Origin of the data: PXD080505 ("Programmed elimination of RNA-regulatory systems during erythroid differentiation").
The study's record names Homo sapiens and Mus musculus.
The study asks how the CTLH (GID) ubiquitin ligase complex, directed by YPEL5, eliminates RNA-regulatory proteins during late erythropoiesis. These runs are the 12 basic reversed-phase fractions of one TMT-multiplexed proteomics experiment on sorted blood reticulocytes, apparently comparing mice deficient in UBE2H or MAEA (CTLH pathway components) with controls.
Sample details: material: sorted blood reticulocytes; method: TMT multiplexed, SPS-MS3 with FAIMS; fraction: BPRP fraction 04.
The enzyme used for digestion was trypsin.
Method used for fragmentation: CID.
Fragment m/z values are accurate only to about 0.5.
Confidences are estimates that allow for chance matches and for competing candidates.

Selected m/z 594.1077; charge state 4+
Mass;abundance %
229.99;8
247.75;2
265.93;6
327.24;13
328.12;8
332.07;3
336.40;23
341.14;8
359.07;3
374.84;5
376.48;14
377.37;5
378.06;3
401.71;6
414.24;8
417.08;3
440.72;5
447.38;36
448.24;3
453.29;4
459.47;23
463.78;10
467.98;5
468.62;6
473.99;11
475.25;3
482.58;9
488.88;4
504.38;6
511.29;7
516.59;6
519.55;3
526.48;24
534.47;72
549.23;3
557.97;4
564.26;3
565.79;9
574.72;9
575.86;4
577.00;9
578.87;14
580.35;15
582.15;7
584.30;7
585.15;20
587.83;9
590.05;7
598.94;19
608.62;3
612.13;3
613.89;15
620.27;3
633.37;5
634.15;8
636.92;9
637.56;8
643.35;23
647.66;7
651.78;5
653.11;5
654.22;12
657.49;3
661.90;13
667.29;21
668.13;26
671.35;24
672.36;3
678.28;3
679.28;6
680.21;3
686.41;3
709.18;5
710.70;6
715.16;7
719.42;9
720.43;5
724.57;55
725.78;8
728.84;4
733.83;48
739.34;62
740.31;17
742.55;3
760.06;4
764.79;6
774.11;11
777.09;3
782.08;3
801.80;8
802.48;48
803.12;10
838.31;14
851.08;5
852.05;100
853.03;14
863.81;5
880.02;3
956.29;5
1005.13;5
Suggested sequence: [+229.1629]-FSDK[+229.1629]DGLLIVGVHSAK[+229.1629]
Probability: 0.99
Mods: a TMT 6/10/11-plex tag on the N-terminus, a TMT 6/10/11-plex tag on K4 and a TMT 6/10/11-plex tag on K16 | Error: -0.8 ppm | Matched intensity: 42% | Backbone bonds with an ion: 11 of 15 | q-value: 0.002 | Protein's organism: Mus musculus | Residues the ladder does not order: F1-K4, G6-L7
Fragment annotation: 336.40 [y4(2+)]; 376.48 [y1]; 447.38 [y2]; 448.24 [y2 iso1]; 526.48 [b5(2+)]; 534.47 [y3]; 577.00 [y9(2+)]; 643.35 [b14(3+)]; 661.90 [y11(2+)]; 668.13 [b8(2+)]; 671.35 [y4]; 672.36 [y4 iso1]; 719.42 [y12(2+)]; 724.57 [b9(2+)]; 774.11 [b10(2+)]; 802.48 [b11(2+)]; 852.05 [b12(2+)]